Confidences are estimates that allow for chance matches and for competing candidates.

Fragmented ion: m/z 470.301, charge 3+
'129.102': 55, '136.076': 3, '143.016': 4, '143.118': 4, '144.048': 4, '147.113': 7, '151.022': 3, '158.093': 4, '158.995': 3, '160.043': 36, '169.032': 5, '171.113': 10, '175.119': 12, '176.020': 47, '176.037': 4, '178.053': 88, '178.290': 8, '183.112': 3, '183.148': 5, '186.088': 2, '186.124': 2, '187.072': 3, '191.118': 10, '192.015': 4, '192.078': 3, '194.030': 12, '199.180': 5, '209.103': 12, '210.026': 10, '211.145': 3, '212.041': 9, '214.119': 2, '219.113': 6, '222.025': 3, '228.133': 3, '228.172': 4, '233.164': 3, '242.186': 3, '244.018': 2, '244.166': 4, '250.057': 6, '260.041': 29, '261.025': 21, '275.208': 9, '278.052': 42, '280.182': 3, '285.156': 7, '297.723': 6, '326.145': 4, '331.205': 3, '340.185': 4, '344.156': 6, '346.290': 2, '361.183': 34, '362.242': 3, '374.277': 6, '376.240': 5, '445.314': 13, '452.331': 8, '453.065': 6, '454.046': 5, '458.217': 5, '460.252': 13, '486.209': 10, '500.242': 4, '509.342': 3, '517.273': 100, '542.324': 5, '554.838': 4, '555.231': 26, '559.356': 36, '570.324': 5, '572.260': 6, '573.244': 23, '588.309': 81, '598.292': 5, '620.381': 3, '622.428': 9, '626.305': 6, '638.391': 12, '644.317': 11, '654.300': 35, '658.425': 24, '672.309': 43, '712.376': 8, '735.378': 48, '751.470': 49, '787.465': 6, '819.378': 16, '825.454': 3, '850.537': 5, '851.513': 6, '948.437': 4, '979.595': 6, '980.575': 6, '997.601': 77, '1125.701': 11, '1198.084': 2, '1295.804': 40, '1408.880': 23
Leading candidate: LGLKPLEVNAVKK
Estimated probability: 0.99
PTMs: none; Chemical formula: C65H117N17O17; Theoretical neutral mass: 1407.8813 Da; Matched intensity: 30%; Bond coverage: 12 of 12; From protein: U4/U6.U5 tri-snRNP-associated protein 1 (Sart1, Q9Z315); Organism: Mus musculus
Annotated peaks: y9+ at 997.60 | y1-H2O+ at 129.10 | b7+ at 751.47 | y12+ at 1295.80 | y5+ at 559.36 | y6+ at 658.43 | p+ at 1408.88 | y4+ at 445.31 | y10+ at 1125.70 | b2+ at 171.11 | y2+ at 275.21 | b6+ at 622.43 | internal VNA at 285.16 | y1+ at 147.11 | y9-H2O+ at 979.60 | y3+ at 374.28 | y7+ at 787.47 | y9-NH3+ at 980.58 | b7++ at 376.24 | y5-NH3+ at 542.32 | b8+ at 850.54 | a2+ at 143.12 | internal PLE at 340.19 | y10-NH3++ at 554.84 | y5++ at 280.18 | b5+ at 509.34

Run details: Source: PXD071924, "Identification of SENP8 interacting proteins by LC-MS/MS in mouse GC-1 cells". The sample was obtained from Mus musculus. The sample: strain: GC-1 spermatogonial cell line; material: cell lysate; genotype: Flag-SENP8 overexpression; extract: anti-Flag immunoprecipitation, in-gel digest. The proteins had been digested by trypsin. Data were collected on Orbitrap Fusion Lumos. The software merged each recognised isotope cluster into one peak at charge 1.